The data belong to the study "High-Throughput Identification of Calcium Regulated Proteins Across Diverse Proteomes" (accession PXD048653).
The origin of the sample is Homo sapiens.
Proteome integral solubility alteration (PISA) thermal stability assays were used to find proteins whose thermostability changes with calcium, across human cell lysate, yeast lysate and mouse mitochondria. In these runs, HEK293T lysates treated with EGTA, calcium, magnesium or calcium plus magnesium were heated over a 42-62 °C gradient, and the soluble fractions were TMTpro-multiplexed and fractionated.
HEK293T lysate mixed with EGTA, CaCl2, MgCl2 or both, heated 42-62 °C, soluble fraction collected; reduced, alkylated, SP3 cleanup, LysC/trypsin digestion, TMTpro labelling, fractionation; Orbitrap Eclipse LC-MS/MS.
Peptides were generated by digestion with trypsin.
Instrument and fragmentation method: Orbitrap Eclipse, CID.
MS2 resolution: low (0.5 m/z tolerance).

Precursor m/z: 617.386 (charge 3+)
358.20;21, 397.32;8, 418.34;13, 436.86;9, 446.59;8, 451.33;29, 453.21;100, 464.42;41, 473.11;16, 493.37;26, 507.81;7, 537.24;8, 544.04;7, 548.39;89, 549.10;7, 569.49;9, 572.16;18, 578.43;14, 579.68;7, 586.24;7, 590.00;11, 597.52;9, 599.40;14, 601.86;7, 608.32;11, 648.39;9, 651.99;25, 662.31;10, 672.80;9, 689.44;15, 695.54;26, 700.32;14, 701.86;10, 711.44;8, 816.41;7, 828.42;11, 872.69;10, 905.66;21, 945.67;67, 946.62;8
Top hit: (+304.21)-VLMPTVPIFPK(+304.21)
ID confidence: confident, 99%
Calculated monoisotopic mass: 1849.1396 Da | Intensity explained: 60% | Bonds covered: 5 of 10 | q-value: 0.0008 | Taxon: Homo sapiens | Order not fixed by the main ion series: V1-M3, P4-V6, P7-I8
Annotated peaks: 453.21 = y5²⁺; 548.39 = y2; 945.67 = b6; 464.42 = b6-H2O²⁺; 451.33 = y1; 695.54 = y3; 651.99 = b9²⁺; 905.66 = y5; 578.43 = b8²⁺; 569.49 = b8-H2O²⁺; 648.39 = b3; 946.62 = b6 13C; 601.86 = y8²⁺